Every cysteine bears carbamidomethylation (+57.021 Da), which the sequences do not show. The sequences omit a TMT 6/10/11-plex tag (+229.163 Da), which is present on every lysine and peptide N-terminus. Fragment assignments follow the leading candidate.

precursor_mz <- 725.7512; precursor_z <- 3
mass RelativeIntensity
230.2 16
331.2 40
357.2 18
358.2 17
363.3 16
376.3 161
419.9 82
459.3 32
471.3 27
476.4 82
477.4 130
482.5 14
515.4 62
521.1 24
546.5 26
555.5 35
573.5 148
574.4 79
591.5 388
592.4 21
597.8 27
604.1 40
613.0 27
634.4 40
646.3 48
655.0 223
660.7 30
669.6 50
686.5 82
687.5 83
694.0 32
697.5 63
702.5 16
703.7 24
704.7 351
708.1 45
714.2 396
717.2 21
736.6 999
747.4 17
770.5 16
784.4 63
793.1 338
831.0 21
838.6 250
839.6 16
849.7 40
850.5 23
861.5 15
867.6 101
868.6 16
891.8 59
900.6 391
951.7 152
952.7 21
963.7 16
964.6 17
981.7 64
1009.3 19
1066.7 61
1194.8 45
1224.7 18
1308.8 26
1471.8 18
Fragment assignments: y1 376.3, y2 477.4, y3 591.5, y4 704.7, y5 867.6, y6 981.7, y7++ 555.5, y8 1224.7, y8++ 613.0, y9++ 669.6, y12++ 831.0, b1 331.2, b3 515.4, b6 838.6, b6++ 419.9, b7 951.7, b7++ 476.4, b8 1066.7, b9 1194.8, b10 1308.8, b10++ 655.0, b11 1471.8, b11++ 736.6, b12++ 793.1, b14++ 900.6, y2-H2O 459.3, y3-H2O 573.5, y4-H2O 686.5, y4-NH3 687.5, y7-H2O++ 546.5, a5 697.5, y3 iso1 592.4, b6 iso1 839.6, y5 iso1 868.6, b7 iso1 952.7
Possible identities:
* TPSPLILDQNYINTK (prob. 0.99)
Mods: only the fixed ones
Molecular formula: C93[13C]8H165N21[15N]2O29
Monoisotopic mass: 2174.2353 Da
Bonds covered: 11 of 14
From protein: Cyclin-L1 (CCNL1, Q9UK58)

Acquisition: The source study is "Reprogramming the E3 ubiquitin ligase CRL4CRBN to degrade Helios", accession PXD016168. The sample was prepared from Homo sapiens. Recorded for this sample: run type: fraction series; strain: Jurkat; material: cells; health: T-cell acute lymphoblastic leukemia cell line; time: 4 hours; tmt channels: vehicle (DMSO) x3, ALV1 1 µM, ALV2 1 µM; fraction: 14. Digest: trypsin. Instrument: Orbitrap Fusion Lumos; fragmentation: CID. Expect fragment mass errors of up to 0.5 m/z.